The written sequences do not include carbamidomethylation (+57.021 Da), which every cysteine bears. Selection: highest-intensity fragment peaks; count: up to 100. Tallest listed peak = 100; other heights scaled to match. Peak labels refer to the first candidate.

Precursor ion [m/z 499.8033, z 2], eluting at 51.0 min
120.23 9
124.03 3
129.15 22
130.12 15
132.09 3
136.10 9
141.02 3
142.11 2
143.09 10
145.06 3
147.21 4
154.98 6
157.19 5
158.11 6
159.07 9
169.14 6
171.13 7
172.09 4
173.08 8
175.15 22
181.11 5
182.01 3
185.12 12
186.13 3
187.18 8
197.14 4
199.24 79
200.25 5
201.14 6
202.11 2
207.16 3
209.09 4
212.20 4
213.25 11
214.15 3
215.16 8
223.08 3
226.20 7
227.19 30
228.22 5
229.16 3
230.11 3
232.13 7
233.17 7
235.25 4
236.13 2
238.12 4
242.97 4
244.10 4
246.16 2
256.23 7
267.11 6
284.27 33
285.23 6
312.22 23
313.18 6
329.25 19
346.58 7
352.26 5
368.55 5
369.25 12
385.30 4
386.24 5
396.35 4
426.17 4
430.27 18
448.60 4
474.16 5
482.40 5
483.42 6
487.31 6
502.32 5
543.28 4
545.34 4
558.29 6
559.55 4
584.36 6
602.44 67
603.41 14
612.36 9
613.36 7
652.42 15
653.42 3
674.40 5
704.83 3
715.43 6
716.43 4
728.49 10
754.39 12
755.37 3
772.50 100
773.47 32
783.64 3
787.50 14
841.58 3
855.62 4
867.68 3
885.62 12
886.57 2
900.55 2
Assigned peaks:
mz,ion
157.19,y(1)-H2O
158.11,y(1)-NH3
175.15,y(1)
199.24,a(2)
215.16,y(2)-NH3
227.19,b(2)
232.13,y(2)
256.23,a(3)
284.27,b(3)
312.22,y(3)-NH3
329.25,y(3)
369.25,a(4)
430.27,y(4)
584.36,y(6)-H2O
602.44,y(6)
603.41,y(6) M+1
652.42,b(7)-H2O
653.42,b(7)-H2O M+1
715.43,y(7)
754.39,y(8)-H2O
772.50,y(8)
773.47,y(8) M+1
885.62,y(9)
886.57,y(9) M+1
Rank 1: LLGLTATPGR - 0.99
Mods: none; Formula: C44H79N13O13; Theoretical neutral mass: 997.5920 Da; Backbone bonds with an ion: 8 of 9; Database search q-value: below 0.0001; Protein: Type III restriction enzyme (MSMEI_1204, I7F7X4); Location: 325-334; Measured neutral mass: 997.592 Da; Stretches of unproven order: T5-A6

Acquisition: organism=Mycolicibacterium smegmatis. Conditions of this sample: material: whole cells; medium: Middlebrook 7H9; time: mid-exponential phase (OD600 0.8); genotype: wild type. enzyme=trypsin. Acquisition instrument: Orbitrap Fusion. The fragment scans are low resolution (about ±0.5 m/z).